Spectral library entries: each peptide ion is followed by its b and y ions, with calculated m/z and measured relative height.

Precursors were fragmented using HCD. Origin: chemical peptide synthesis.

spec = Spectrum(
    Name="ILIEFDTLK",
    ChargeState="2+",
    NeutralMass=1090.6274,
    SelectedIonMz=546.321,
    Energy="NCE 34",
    productMz=np.array([147.113, 227.175, 260.197, 361.245, 476.271, 623.340, 752.383, 865.467, 978.551]),
    intensity=np.array([19, 53, 7, 18, 15, 31, 52, 100, 32]),
    annotation=["y1", "b2", "y2", "y3", "y4", "y5", "y6", "y7", "y8"]
)

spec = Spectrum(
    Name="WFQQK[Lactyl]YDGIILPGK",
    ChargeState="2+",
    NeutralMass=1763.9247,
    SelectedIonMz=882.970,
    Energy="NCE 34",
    productMz=np.array([147.113, 204.134, 301.187, 334.155, 414.271, 462.214, 527.355, 590.272, 640.439, 697.461, 790.388, 812.488, 953.452, 975.551, 1068.479, 1125.500, 1175.667, 1238.584, 1303.726, 1351.668, 1431.784, 1578.853]),
    intensity=np.array([10, 17, 100, 9, 21, 6, 5, 3, 1, 4, 3, 4, 1, 8, 1, 2, 6, 3, 3, 1, 2, 1]),
    annotation=["y1", "y2", "y3", "b2", "y4", "b3", "y5", "b4", "y6", "y7", "b5", "y8", "b6", "y9", "b7", "b8", "y10", "b9", "y11", "b10", "y12", "y13"]
)

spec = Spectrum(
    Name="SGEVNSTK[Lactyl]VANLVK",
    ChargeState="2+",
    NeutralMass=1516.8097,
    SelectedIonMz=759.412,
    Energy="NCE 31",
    productMz=np.array([145.061, 147.113, 246.181, 274.103, 359.265, 373.172, 422.269, 473.308, 544.345, 574.247, 580.283, 622.864, 643.414, 675.294, 843.530, 944.578, 974.479, 1031.609, 1045.516, 1145.652]),
    intensity=np.array([36, 56, 11, 100, 8, 22, 1, 16, 25, 4, 2, 4, 18, 7, 24, 6, 4, 11, 1, 29]),
    annotation=["b2", "y1", "y2", "b3", "y3", "b4", "y7(2+)", "y4", "y5", "b6", "b11(2+)", "y11(2+)", "y6", "b7", "y7", "y8", "b9", "y9", "b10", "y10"]
)

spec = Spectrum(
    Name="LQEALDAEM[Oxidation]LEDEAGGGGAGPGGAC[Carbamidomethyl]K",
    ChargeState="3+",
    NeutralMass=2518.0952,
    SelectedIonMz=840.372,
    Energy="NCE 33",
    productMz=np.array([147.113, 242.150, 442.230, 555.314, 646.298, 670.341, 774.356, 831.378, 888.399, 945.421, 1017.456]),
    intensity=np.array([77, 75, 36, 22, 98, 27, 40, 56, 96, 100, 81]),
    annotation=["y1", "b2", "b4", "b5", "y7", "b6", "y9", "y10", "y11", "y12", "b9"]
)

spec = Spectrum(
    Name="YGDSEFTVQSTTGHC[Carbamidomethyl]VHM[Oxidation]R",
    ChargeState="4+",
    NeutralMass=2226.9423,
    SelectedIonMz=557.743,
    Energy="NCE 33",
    productMz=np.array([175.119, 221.092, 240.109, 322.154, 336.119, 401.178, 423.151, 456.700, 459.213, 552.194, 558.282, 636.272, 699.262, 800.310, 899.378, 912.393, 1114.469]),
    intensity=np.array([83, 54, 3, 42, 80, 5, 33, 64, 90, 100, 46, 5, 53, 58, 10, 35, 18]),
    annotation=["y1", "b2", "y5(3+)", "y2", "b3", "y10(3+)", "b4", "y7(2+)", "y3", "b5", "y4", "b17(3+)", "b6", "b7", "b8", "y7", "b10"]
)

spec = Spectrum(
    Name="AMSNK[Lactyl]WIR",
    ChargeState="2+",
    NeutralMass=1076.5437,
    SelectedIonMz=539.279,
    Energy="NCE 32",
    productMz=np.array([175.119, 203.085, 288.203, 290.117, 337.703, 394.724, 404.160, 438.240, 474.282, 503.761, 604.276, 674.398, 788.441, 790.355, 875.473, 1006.514]),
    intensity=np.array([47, 24, 14, 2, 1, 3, 3, 1, 19, 3, 2, 13, 17, 1, 100, 1]),
    annotation=["y1", "b2", "y2", "b3", "y4(2+)", "y5(2+)", "b4", "y6(2+)", "y3", "y7(2+)", "b5", "y4", "y5", "b6", "y6", "y7"]
)

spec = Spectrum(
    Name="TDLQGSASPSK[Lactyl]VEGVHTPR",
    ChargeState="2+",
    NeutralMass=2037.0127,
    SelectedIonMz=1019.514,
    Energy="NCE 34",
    productMz=np.array([175.119, 217.082, 272.172, 330.166, 373.219, 458.225, 510.278, 639.844, 666.368, 795.411, 894.479, 1094.595, 1181.627, 1278.680, 1365.712, 1436.749, 1523.781, 1580.803]),
    intensity=np.array([40, 25, 31, 21, 19, 7, 21, 10, 26, 22, 14, 8, 12, 100, 42, 22, 12, 34]),
    annotation=["y1", "b2", "y2", "b3", "y3", "b4", "y4", "y11(2+)", "y6", "y7", "y8", "y9", "y10", "y11", "y12", "y13", "y14", "y15"]
)